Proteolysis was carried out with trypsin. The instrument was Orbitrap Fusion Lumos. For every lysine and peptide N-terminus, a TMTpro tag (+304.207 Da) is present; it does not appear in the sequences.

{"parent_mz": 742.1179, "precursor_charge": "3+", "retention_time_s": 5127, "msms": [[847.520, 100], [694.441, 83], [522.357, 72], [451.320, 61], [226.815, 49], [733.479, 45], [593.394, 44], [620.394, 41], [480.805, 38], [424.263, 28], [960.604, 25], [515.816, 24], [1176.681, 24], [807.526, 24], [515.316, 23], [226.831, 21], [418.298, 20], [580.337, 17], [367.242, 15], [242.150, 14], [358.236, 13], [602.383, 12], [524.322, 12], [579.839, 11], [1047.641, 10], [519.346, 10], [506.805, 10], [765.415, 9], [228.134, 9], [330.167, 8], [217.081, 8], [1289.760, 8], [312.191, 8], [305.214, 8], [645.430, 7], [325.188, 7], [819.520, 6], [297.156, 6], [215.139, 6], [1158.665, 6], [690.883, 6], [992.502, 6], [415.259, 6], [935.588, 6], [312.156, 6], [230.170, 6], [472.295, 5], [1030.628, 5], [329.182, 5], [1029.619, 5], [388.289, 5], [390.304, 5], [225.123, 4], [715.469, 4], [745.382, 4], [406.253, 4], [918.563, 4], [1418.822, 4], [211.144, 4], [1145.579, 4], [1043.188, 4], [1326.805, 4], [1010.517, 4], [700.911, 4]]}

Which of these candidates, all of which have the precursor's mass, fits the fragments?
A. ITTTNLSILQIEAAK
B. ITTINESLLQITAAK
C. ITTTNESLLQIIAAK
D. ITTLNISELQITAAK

Pick D, ITTLNISELQITAAK. Totals of matched b and y ions: 6 for A, 13 for B, 6 for C and 15 for D.

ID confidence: near certain, 99%
Annotated peaks:
215.14	int. TL
217.08	int. SE
228.13	int. LN
242.15	int. LQ
305.21	cleaved tag
312.16	int. ISE-H2O
329.18	int. TLN
330.17	int. ISE
390.30	a_1
418.30	b_1
451.32	y_1
519.35	b_2
522.36	y_2
593.39	y_3
602.38	b_3-H2O
620.39	b_3
694.44	y_4
715.47	b_4-H2O
733.48	b_4
807.53	y_5
819.52	a_5
847.52	b_5
918.56	y_6-NH3
935.59	y_6
960.60	b_6
1029.62	b_7-H2O
1030.63	b_7-H2O+i
1047.64	b_7
1158.67	b_8-H2O
1176.68	b_8
1289.76	b_9